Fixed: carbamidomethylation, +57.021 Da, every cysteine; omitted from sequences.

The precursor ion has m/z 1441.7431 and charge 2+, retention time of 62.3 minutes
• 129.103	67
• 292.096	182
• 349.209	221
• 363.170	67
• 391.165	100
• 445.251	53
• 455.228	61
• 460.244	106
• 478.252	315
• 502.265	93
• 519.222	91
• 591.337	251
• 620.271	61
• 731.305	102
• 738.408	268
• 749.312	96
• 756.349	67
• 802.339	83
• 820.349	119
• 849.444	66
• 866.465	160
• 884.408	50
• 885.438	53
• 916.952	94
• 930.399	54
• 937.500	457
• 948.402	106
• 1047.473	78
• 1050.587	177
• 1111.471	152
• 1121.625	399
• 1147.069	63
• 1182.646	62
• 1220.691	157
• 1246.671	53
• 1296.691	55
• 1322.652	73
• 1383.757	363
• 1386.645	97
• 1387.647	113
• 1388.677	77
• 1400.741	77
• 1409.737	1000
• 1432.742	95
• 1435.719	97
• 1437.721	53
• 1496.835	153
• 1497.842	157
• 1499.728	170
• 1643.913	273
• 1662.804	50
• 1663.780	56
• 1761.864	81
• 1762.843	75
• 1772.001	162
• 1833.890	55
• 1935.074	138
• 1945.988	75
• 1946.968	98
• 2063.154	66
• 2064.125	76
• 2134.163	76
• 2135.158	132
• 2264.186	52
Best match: SGM(+15.99)VQTEAQYKFIYVAIAQFIETTK (0.99)
Calculated monoisotopic mass: 2881.4572 Da
Mass error: +5.0 ppm
Intensity explained: 88%
Backbone bonds with an ion: 20 of 24
Taxon: Homo sapiens
Measured neutral mass: 2881.472 Da
Order not shown by the fragments: S1-M3, T23-K25
Fragment annotation:
- y3, 349.209
- y4, 478.252
- y5, 591.337
- y6, 738.408
- y7, 866.465
- y8, 937.500
- y9, 1050.587
- y10, 1121.625
- y11, 1220.691
- y12, 1383.757
- y13, 1496.835
- y14, 1643.913
- y15, 1772.001
- y16, 1935.074
- y17, 2063.154
- y18, 2134.163
- y20++, 1182.646
- y21++, 1246.671
- b3, 292.096
- b4, 391.165
- b5, 519.222
- b6, 620.271
- b7, 749.312
- b8, 820.349
- b9, 948.402
- b10, 1111.471
- b12, 1386.645
- b13, 1499.728
- b14, 1662.804
- b15, 1761.864
- b16++, 916.952
- b17, 1945.988
- y1-H2O, 129.103
- y4-H2O, 460.244
- y7-NH3, 849.444
- b5-CH4SO, 455.228
- b7-H2O, 731.305
- b8-H2O, 802.339
- b9-CH4SO, 884.408
- b9-H2O, 930.399
- b10-CH4SO, 1047.473
- b13-CH4SO, 1435.719
- a4, 363.170
- precursor-CH4SO++, 1409.737
- precursor-H2O++, 1432.742
- b12 M+1, 1387.647
- y13 M+1, 1497.842
- y18 M+1, 2135.158

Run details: The biological source of the sample is Homo sapiens. The peptides result from digestion with trypsin. Fragmentation = HCD.